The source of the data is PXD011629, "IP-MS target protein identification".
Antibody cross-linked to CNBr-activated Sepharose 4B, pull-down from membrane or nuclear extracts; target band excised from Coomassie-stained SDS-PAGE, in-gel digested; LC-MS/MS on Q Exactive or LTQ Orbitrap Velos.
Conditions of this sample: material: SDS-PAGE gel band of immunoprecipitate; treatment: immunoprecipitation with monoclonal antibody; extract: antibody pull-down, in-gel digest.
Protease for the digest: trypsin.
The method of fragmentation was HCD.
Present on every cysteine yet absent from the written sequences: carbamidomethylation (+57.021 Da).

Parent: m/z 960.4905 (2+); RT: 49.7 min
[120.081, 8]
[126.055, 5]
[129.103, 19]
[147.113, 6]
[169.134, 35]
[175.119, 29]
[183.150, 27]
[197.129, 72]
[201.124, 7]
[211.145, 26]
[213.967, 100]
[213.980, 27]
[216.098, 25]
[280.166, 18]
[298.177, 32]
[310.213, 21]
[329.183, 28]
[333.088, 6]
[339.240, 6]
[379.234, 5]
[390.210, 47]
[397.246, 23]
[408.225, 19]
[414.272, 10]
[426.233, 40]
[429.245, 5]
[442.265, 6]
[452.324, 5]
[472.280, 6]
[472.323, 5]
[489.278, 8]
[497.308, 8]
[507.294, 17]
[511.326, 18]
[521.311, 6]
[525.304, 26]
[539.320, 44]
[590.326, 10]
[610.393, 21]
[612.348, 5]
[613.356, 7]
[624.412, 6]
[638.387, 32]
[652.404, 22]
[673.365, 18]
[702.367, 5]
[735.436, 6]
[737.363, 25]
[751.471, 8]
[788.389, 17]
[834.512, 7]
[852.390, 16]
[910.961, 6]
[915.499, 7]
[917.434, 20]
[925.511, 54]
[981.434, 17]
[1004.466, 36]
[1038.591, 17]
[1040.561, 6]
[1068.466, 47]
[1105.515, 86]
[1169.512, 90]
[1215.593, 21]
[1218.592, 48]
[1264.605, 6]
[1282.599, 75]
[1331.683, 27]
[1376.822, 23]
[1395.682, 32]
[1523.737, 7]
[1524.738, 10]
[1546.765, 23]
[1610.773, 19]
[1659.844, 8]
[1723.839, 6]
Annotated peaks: 175.119 [y1] | 390.210 [y3] | 489.278 [y4] | 590.326 [y5] | 737.363 [y6] | 852.390 [y7] | 981.434 [y8] | 1068.466 [y9] | 1169.512 [y10] | 1282.599 [y11] | 1395.682 [y12] | 1523.737 [y13] | 1610.773 [y14] | 910.961 [y16^2] | 197.129 [b2] | 310.213 [b3] | 397.246 [b4] | 525.304 [b5] | 638.387 [b6] | 751.471 [b7] | 673.365 [y6-CH4SO] | 788.389 [y7-CH4SO] | 917.434 [y8-CH4SO] | 1004.466 [y9-CH4SO] | 1105.515 [y10-CH4SO] | 1218.592 [y11-CH4SO] | 1331.683 [y12-CH4SO] | 1546.765 [y14-CH4SO] | 379.234 [b4-H2O] | 507.294 [b5-H2O] | 834.512 [b8-H2O] | 169.134 [a2] | 497.308 [a5] | 610.393 [a6] | 183.150 [internal-PL-CO] | 201.124 [internal-LS] | 211.145 [internal-PL] | 216.098 [internal-SQ] | 280.166 [internal-PLS-H2O] | 298.177 [internal-PLS] | 329.183 [internal-LSQ] | 426.233 [internal-PLSQ] | 442.265 [internal-LSQL] | 539.320 [internal-PLSQL] | 652.404 [internal-PLSQLL] | 1524.738 [y13 13C]
Leading candidate: VPLSQLLTSEDM[+15.9949]TVSQR (99%)
Chemical formula: C80H138N22O30S
Cleavages seen: 15 of 16
Precursor neutral mass: 1918.966 Da